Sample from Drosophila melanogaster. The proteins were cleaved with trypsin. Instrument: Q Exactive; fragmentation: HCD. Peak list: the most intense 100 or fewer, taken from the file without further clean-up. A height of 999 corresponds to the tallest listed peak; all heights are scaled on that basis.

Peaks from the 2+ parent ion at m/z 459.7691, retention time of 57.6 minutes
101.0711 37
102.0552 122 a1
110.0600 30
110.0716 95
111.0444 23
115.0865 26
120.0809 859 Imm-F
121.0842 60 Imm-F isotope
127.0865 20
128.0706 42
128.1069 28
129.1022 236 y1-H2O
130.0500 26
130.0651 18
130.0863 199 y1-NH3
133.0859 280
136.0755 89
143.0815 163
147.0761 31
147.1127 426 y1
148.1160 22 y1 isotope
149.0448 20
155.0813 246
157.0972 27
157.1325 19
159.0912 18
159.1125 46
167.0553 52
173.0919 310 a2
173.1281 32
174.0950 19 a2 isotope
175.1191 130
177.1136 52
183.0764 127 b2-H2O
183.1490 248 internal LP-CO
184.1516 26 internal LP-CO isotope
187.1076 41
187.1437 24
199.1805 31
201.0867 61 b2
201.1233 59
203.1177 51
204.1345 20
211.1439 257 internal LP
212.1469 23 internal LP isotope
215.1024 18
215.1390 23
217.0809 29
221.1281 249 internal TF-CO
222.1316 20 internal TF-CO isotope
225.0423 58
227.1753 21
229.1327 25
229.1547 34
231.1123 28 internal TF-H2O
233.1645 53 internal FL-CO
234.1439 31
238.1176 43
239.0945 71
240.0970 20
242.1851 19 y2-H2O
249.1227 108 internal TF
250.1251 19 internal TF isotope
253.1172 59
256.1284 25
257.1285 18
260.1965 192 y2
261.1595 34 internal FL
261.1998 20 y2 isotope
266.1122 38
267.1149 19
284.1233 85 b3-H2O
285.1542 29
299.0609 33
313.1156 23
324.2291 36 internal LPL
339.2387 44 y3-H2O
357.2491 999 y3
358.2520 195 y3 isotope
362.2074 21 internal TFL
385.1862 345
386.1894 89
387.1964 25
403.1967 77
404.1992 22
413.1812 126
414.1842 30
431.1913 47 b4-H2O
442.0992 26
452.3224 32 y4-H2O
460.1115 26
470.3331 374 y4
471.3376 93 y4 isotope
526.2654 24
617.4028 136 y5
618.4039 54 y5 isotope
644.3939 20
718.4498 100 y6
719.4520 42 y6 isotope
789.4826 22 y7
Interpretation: EATFLPLK
Reliability: 99%
Mods: none
Chemical formula: C44H71N9O12
Calculated mass: 917.5222 Da
Precursor mass error: +1.6 ppm
Explained intensity: 65%
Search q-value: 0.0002
Taxon: Drosophila melanogaster